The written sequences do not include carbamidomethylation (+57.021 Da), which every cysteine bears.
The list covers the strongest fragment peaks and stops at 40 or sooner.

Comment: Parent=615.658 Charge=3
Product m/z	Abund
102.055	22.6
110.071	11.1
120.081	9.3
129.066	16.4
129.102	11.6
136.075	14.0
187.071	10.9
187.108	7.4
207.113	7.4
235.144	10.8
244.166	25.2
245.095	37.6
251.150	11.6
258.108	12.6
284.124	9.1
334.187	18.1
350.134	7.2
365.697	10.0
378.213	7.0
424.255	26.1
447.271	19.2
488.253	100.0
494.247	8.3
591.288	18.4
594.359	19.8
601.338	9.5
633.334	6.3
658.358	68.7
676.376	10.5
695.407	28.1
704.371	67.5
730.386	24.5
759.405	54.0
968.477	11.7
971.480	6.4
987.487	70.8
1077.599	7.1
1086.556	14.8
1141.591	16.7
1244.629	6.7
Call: AGEPVHIPADVTGLPM(ox)PK, 99%
PTMs: oxidation on M16 | Chemical formula: C82H133N21O25S | Monoisotopic mass: 1843.9502 Da | Share of listed intensity explained: 86% | Cleavages seen: 10 of 17 | Protein match: Titin (TTN, Q8WZ42) | Position in protein: 16339-16356 | Taxon: Homo sapiens | Observed mass: 1843.952 Da | Stretches of unproven order: A1-G2, P4-H6, P8-D10, P15-M16, P17-K18
Ion assignments: y4 488.253 | b10 987.487 | y6 658.358 | b7 704.371 | y7 759.405 | internal-PM(ox) 245.095 | y7-64 695.407 | y4-64 424.255 | y2 244.166 | immonium E 102.055 | y6-64 594.359 | internal-PVHI 447.271 | b6 591.288 | internal-PVH 334.187 | y11 1141.591 | b2 129.066 | b11 1086.556 | b3 258.108 | y1-18 129.102 | internal-HI 251.150 | immonium H 110.071 | internal-GE 187.071 | a7 676.376 | y5 601.338 | internal-GEP 284.124 | b10^2+ 494.247 | y11-64 1077.599 | b13 1244.629

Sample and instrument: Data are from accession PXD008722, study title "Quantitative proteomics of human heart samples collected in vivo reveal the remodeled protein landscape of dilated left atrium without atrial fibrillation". In terms of species, the sample is from Homo sapiens. Conditions of this sample: material: right atrium biopsy; clinical group: mitral valve regurgitation; fraction: 8. Proteolysis: trypsin. Fragment spectra were generated by HCD and measured on Q Exactive.